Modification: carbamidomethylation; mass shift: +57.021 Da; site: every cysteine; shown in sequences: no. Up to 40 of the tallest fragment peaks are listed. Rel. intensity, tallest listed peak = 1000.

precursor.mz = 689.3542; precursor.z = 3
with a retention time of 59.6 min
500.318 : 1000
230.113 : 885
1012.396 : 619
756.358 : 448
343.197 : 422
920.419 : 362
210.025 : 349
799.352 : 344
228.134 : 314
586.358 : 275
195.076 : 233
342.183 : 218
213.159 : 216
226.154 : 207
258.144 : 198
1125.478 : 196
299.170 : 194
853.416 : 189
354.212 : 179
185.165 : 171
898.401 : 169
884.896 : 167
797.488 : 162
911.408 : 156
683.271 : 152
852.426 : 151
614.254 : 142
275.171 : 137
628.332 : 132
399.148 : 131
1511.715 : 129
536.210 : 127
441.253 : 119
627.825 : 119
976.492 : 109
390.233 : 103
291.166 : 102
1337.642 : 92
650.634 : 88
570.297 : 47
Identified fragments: 230.113 [b2] | 258.144 [y2-NH3] | 275.171 [y2] | 299.170 [y5-H2O^2+] | 343.197 [b3] | 354.212 [internal PKQ] | 399.148 [internal PEGD] | 500.318 [y4] | 536.210 [internal PEGDH] | 756.358 [y13^2+] | 1511.715 [y13]
What it could be:
- TQLVIPEGDHFVDDPKQK - 90%
Chemical formula: C92H144N24O30
Monoisotopic mass: 2065.0480 Da
Explained intensity: 40%
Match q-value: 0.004
Measured neutral mass: 2065.041 Da
Cleavage: one end was not made by the enzyme

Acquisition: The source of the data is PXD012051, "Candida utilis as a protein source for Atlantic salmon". The sample under study is from Salmo salar. Sample details: material: blood plasma. The peptides result from digestion with trypsin. Acquisition instrument: Q Exactive.